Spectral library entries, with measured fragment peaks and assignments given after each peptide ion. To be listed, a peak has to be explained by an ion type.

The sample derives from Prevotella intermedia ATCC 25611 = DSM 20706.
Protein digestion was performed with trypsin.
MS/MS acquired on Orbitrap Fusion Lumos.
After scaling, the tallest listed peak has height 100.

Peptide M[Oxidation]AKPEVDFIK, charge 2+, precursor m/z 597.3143
975.548 | 12 <y8>; 847.453 | 100 <y7>;
787.364 | 23 <b7>; 701.349 | 9 <internal PEVDFI>;
588.265 | 13 <internal PEVDF>; 565.315 | 21 <prec-64^2>;
488.278 | 11 <y8^2>; 407.264 | 16 <y3>;
347.174 | 8 <b3>; 260.196 | 13 <y2>;
219.079 | 23 <b2>; 191.084 | 24 <a2>;
147.112 | 35 <y1>; 130.086 | 12 <y1-17>;
129.102 | 69 <y1-18>; 120.080 | 36 <imm F>;
86.096 | 26 <imm L/I>
Conf.: 99%

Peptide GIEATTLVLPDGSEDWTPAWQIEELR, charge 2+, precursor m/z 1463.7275
1817.840 | 50 <y15 13C>; 1816.846 | 38 <y15>;
1672.784 | 11 <y13>; 1428.725 | 42 <y11>;
1242.643 | 24 <y10>; 1141.597 | 100 <y9>;
973.510 | 17 <y7>; 787.433 | 23 <y6>;
785.440 | 30 <b8>; 767.429 | 27 <b8-18>;
686.371 | 22 <b7>; 668.360 | 46 <b7-18>;
659.372 | 15 <y5>; 573.290 | 15 <b6>;
555.278 | 33 <b6-18>; 546.290 | 18 <y4>;
472.240 | 10 <b5>; 454.230 | 13 <b5-18>;
417.245 | 15 <y3>; 371.192 | 11 <b4>;
300.156 | 15 <b3>; 215.138 | 10 <internal TL>;
175.118 | 12 <y1>; 171.112 | 12 <b2>
Conf.: 99%

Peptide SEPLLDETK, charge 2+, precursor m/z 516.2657
926.482 | 2 <y8-18>; 815.448 | 89 <y7>;
797.439 | 5 <y7-18>; 718.396 | 30 <y6>;
669.344 | 4 <internal PLLDET>; 605.313 | 48 <y5>;
568.297 | 10 <internal PLLDE>; 540.302 | 3 <b5>;
492.229 | 15 <y4>; 459.208 | 2 <internal LDET>;
439.254 | 9 <internal PLLD>; 408.229 | 100 <y7^2>;
399.224 | 1 <y7-18^2>; 377.203 | 7 <y3>;
359.192 | 4 <y3-18>; 324.228 | 5 <internal PLL>;
248.160 | 17 <y2>; 230.149 | 2 <y2-18>;
217.081 | 36 <b2>; 211.144 | 19 <internal PL>;
199.071 | 2 <b2-18>; 189.087 | 62 <a2>;
183.149 | 26 <internal PL-28>; 147.113 | 6 <y1>;
130.086 | 2 <y1-17>; 129.102 | 5 <y1-18>;
86.096 | 6 <imm L/I>; 84.080 | 2 <imm K-17>
Conf.: 99%

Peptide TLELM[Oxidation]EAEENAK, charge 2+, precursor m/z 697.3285
1179.519 | 25 <y10>; 1115.521 | 19 <y10-64>;
1050.476 | 21 <y9>; 986.478 | 20 <y9-64>;
937.392 | 31 <y8>; 873.394 | 20 <y8-64>;
790.358 | 36 <y7>; 772.347 | 7 <y7-18>;
665.329 | 7 <prec-64^2>; 661.315 | 23 <y6>;
590.277 | 17 <y5>; 461.236 | 11 <y4>;
344.181 | 28 <b3>; 332.193 | 11 <y3>;
243.134 | 8 <internal LE>; 215.139 | 54 <b2>;
187.144 | 100 <a2>; 147.113 | 7 <y1>;
129.102 | 9 <y1-18>
Conf.: 99%